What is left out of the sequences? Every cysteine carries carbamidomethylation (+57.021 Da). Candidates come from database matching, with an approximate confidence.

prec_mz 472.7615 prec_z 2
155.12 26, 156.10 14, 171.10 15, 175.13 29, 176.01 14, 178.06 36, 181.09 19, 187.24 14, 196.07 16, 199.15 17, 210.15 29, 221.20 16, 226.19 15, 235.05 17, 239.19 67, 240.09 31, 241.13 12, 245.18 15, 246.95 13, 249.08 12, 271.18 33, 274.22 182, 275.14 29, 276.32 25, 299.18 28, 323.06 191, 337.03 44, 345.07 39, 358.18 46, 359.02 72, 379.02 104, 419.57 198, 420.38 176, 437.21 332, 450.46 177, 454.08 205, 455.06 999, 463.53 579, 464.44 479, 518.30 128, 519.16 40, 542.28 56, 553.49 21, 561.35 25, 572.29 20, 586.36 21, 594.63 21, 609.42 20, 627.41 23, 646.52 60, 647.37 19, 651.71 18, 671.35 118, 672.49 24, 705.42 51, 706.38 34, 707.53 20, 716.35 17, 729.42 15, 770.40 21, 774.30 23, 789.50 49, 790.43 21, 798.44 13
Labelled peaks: 175.13 y1, 271.18 a3, 274.22 y2, 299.18 b3, 379.02 y6-H2O++, 463.53 precursor-H2O++, 518.30 y4, 519.16 y4 M+1, 542.28 b5, 646.52 y5, 647.37 y5 M+1, 671.35 b6, 672.49 b6 M+1, 770.40 b7
Call: IGQKN[Deamidated]EVR - 0.95
Mods: deamidation on N5
Molecular formula: C39H69N13O14
Calculated mass: 943.5087 Da
Explained intensity: 27%
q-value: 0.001
Observed mass: 943.508 Da

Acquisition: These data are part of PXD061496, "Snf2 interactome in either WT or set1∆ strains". This one is from Saccharomyces cerevisiae. Experimental condition: material: Snf2-GFP affinity purification; extract: GFP nanobody pull-down, in-gel trypsin digest. Digestion: trypsin. MS used: Orbitrap Fusion. Fragment masses are of low resolution, good to about 0.5 m/z.